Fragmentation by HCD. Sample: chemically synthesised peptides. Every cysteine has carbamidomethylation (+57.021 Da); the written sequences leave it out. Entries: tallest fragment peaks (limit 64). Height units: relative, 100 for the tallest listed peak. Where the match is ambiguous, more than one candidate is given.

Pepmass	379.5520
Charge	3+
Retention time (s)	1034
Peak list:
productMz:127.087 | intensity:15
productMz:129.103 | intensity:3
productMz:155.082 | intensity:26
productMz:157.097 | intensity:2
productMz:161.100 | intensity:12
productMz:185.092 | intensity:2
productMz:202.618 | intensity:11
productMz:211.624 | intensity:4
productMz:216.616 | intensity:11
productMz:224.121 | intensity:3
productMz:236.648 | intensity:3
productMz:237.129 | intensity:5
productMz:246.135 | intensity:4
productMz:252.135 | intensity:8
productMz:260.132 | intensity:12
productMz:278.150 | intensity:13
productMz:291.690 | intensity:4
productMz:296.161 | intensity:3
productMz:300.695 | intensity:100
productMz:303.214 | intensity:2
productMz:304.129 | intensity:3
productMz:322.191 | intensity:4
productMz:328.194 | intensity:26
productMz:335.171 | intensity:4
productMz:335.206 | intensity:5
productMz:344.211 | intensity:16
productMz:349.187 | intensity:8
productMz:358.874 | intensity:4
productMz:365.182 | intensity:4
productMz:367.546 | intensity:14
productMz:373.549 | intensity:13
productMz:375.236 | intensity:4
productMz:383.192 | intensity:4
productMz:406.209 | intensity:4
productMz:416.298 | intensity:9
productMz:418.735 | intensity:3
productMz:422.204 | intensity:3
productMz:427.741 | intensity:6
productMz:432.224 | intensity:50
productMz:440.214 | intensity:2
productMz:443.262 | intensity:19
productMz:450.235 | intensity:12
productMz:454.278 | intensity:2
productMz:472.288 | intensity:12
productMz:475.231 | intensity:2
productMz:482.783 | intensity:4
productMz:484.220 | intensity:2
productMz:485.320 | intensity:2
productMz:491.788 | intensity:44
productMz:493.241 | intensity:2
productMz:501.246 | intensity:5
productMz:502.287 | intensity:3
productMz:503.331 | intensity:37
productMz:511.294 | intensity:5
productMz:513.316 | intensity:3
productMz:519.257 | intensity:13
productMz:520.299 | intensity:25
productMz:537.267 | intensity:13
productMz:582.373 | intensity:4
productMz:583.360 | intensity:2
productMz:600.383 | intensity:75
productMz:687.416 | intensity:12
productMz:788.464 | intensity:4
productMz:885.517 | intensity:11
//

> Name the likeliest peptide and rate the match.
PGPPTSPSIRK (prob. 99%)

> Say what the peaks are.
300.695	y5(2+)
600.383	y5
432.224	b5-H2O
491.788	y9(2+)
503.331	y4
328.194	y9(3+)
155.082	b2
520.299	y10(2+)
443.262	y8(2+)
344.211	y6(2+)
127.087	a2
537.267	b6
278.150	internal PPT-H2O
373.549	parent-H2O(3+)
519.257	b6-H2O
450.235	b5
687.416	y6
885.517	y8
416.298	y3
252.135	b3
349.187	b4
511.294	y10-H2O(2+)
335.206	y6-H2O(2+)
482.783	y9-H2O(2+)
582.373	y5-H2O
291.690	y5-H2O(2+)
383.192	internal PPTS
788.464	y7
296.161	internal PPT
129.103	y1-H2O
454.278	internal PSIR
185.092	internal SP
303.214	y2
157.097	internal SP-CO
485.320	y4-H2O
583.360	y5-NH3